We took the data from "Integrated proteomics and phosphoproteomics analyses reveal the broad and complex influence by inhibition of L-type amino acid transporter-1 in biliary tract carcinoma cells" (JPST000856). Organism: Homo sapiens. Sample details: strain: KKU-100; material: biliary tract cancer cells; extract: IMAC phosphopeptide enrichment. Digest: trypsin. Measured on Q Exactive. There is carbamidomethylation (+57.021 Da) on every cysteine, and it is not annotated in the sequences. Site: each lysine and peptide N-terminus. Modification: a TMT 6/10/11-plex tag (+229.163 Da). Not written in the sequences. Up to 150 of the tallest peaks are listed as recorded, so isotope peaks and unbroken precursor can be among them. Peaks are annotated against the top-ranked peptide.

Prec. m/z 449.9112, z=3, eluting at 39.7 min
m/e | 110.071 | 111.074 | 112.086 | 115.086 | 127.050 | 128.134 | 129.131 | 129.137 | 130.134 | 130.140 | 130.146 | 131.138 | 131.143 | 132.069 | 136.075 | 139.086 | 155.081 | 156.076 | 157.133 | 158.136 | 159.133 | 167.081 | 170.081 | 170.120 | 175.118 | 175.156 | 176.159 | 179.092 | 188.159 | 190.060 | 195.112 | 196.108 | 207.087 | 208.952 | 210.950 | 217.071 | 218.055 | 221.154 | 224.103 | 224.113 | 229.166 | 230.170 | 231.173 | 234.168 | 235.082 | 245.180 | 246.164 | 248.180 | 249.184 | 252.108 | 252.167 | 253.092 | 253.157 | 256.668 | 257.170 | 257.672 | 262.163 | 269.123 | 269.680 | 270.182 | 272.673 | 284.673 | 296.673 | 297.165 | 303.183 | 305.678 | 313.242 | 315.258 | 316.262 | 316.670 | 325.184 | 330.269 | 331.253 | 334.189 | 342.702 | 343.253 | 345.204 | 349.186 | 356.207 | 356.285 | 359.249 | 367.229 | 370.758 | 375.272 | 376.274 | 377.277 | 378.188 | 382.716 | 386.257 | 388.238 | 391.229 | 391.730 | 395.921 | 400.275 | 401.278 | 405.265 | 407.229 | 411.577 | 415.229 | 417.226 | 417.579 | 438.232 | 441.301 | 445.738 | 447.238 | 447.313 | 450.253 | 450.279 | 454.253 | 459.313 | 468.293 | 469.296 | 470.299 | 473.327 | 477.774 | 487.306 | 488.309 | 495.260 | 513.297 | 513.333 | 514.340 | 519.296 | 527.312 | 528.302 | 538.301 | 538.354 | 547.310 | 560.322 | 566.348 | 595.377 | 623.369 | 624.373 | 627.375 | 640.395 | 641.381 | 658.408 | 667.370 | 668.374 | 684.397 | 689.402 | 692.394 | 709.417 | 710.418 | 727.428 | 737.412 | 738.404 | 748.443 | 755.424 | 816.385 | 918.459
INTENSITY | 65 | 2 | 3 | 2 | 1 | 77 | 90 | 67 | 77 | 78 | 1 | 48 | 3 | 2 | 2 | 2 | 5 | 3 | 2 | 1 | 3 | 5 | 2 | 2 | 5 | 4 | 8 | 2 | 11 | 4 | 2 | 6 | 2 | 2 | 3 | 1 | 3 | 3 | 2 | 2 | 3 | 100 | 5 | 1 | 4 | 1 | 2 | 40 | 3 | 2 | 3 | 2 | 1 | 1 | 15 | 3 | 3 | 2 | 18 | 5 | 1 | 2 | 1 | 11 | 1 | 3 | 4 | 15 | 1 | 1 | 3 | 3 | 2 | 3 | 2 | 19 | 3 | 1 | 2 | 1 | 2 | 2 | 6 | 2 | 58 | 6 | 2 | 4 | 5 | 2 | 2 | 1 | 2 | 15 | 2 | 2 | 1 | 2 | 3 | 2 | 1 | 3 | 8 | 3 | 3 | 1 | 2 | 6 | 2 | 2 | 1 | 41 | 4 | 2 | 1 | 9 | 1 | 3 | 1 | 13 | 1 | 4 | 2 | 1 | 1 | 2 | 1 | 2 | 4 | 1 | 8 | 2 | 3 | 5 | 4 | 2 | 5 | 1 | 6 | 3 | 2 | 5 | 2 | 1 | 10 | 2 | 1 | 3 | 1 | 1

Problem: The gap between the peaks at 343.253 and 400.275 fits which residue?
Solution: Difference 57.022, in line with glycine (G) (residue mass 57.021).

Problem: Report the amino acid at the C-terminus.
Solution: K, lysine.

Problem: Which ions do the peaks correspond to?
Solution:
- 376.27: y1
- 513.33: y2
- 257.17: y2 2+
- 627.38: y3
- 684.40: y4
- 342.70: y4 2+
- 391.23: y5 2+
- 343.25: b1
- 400.28: b2
- 359.25: y1-NH3
- 305.68: y3-NH3 2+
- 667.37: y4-NH3
- 334.19: y4-NH3 2+
- 382.72: y5-NH3 2+
- 454.25: y7-H3PO4 2+
- 469.30: b3-H3PO4
- 566.35: b4-H3PO4
- 623.37: b5-H3PO4
- 737.41: b6-H3PO4
- 315.26: a1
- 155.08: int PG
- 224.11: int NH-CO
- 252.11: int NH
- 269.12: int PGN
- 110.07: imm H
- 230.17: tag ion
- 128.13: tag reporter
- 129.13: tag reporter
- 129.14: tag reporter
- 130.13: tag reporter
- 130.14: tag reporter
- 130.15: tag reporter
- 131.14: tag reporter
- 131.14: tag reporter
- 111.07: imm H isotope
- 231.17: tag ion isotope
- 257.67: y2 2+ isotope
- 316.26: a1 isotope
- 377.28: y1 isotope
- 391.73: y5 2+ isotope
- 401.28: b2 isotope
- 470.30: b3-H3PO4 isotope
- 514.34: y2 isotope
- 624.37: b5-H3PO4 isotope
- 668.37: y4-NH3 isotope

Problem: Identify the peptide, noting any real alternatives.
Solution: IGS(+79.97)PGNHK
Assignment confidence: 0.99